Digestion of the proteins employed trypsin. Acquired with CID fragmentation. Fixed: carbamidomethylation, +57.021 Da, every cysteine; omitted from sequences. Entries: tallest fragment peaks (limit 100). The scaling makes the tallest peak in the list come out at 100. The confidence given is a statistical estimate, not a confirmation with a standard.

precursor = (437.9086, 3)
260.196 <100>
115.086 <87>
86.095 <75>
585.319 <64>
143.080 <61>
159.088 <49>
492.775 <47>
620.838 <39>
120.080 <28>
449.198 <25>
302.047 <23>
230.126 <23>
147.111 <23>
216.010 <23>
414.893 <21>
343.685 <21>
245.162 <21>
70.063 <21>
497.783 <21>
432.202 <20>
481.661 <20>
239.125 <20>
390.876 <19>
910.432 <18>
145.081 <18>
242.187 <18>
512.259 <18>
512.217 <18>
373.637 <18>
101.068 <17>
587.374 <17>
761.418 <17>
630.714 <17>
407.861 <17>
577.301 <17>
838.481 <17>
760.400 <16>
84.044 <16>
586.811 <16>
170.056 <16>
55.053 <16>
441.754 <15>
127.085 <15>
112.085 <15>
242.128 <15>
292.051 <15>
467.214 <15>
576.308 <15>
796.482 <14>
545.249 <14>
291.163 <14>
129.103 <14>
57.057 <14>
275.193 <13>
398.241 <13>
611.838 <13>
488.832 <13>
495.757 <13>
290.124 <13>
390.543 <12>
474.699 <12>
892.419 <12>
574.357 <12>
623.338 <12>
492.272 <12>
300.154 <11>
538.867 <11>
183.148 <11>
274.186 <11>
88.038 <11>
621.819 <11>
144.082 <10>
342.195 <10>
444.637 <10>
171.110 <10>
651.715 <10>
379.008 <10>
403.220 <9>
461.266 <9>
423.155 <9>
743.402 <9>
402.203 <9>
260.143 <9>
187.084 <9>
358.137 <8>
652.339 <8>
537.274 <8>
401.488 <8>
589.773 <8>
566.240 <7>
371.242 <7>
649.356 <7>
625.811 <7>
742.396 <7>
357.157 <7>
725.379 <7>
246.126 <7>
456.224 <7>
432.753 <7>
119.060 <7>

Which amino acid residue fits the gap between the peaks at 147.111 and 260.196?
The spacing comes out at 113.085. That corresponds to leucine or isoleucine (L/I), residue mass 113.084.

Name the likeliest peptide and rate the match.
AAWTSHAVLDIK
Match confidence: high

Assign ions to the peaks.
86.095 [immonium L/I]; 88.038 [immonium D]; 115.086 [a2]; 129.103 [y1-H2O]; 143.080 [b2]; 144.082 [b2 iso1]; 147.111 [y1]; 242.187 [y2-H2O]; 260.196 [y2]; 398.241 [y7++]; 432.753 [y8-H2O++]; 441.754 [y8++]; 492.272 [y9++]; 576.308 [y10-H2O++]; 585.319 [y10++]; 587.374 [y5]; 611.838 [y11-H2O++]; 620.838 [y11++]

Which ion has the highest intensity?
The peak at m/z 260.196 belongs to y2, i.e. the last 2 residues (IK), charge 1+.

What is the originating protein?
Acetate--CoA ligase (acs, I3R2Y1), residues 292 to 303.

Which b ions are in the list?
b2.

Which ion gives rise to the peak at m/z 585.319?
m/z 585.319 is identified as y10++, representing the last 10 residues (WTSHAVLDIK), charge 2+.